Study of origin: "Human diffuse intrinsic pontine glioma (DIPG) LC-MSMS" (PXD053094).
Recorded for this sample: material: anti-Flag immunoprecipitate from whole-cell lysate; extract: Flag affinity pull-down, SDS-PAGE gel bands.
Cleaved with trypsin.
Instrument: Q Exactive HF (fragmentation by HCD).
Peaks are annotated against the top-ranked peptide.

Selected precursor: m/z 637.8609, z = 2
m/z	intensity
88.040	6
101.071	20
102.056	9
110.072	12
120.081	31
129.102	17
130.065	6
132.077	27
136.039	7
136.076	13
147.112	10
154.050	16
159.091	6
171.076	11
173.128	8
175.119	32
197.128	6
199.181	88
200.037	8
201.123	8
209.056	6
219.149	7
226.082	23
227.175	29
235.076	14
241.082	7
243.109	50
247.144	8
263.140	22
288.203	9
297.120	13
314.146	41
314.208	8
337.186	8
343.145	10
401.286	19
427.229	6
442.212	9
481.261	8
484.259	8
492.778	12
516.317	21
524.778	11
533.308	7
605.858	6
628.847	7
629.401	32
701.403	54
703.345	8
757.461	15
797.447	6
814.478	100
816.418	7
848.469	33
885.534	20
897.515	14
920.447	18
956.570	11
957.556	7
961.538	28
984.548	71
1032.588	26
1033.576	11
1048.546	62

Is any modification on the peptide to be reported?
Yes, the peptide bears oxidation on M4.

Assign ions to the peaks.
| m/z | ion |
|---|---|
| 88.040 | immonium D |
| 101.071 | immonium Q |
| 175.119 | y(1)+ |
| 199.181 | a(2)+ |
| 227.175 | b(2)+ |
| 288.203 | y(2)+ |
| 314.208 | b(3)+ |
| 401.286 | y(3)+ |
| 481.261 | y(8)++ |
| 492.778 | y(9)-CH4SO++ |
| 516.317 | y(4)+ |
| 524.778 | y(9)++ |
| 605.858 | precursor-CH4SO++ |
| 629.401 | y(5)+ |
| 757.461 | y(6)+ |
| 797.447 | y(7)-NH3+ |
| 814.478 | y(7)+ |
| 897.515 | y(8)-CH4SO+ |
| 984.548 | y(9)-CH4SO+ |
| 1048.546 | y(9)+ |

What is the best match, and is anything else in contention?
LLSM(+15.99)GQLDLLR (prob. 0.99)

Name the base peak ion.
What appears at m/z 814.478 is y(7)+, namely the last 7 residues (GQLDLLR), charge 1+.

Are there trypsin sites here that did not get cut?
None.